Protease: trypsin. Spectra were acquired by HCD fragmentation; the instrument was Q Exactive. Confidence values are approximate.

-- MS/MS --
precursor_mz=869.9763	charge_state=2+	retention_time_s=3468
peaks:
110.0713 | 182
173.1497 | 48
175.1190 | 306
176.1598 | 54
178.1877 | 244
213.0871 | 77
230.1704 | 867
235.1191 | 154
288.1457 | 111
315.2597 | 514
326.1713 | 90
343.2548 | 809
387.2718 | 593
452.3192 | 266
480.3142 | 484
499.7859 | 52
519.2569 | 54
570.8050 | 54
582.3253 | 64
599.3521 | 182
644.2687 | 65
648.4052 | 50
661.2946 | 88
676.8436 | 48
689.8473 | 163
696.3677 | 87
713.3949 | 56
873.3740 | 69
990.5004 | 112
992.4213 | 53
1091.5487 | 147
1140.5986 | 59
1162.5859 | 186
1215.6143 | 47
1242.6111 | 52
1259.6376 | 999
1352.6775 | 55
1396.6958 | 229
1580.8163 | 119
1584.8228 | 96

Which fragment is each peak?
175.1190 is y1 | 387.2718 is y3 | 599.3521 is y5 | 713.3949 is y6 | 990.5004 is y9 | 1091.5487 is y10 | 1162.5859 is y11 | 1259.6376 is y12 | 1396.6958 is y13 | 343.2548 is b1 | 480.3142 is b2 | 648.4052 is b4 | 1140.5986 is b9 | 570.8050 is b9++ | 1352.6775 is b11 | 676.8436 is b11++ | 582.3253 is y5-NH3 | 696.3677 is y6-NH3 | 1242.6111 is y12-NH3 | 689.8473 is y13-H2O++ | 315.2597 is a1 | 452.3192 is a2 | 213.0871 is int. PD | 235.1191 is int. HP | 326.1713 is int. PDL | 110.0713 is imm. H | 230.1704 is cleaved tag

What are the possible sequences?
1. [+229.1629]-IHPATGGYNPDLVR, 99%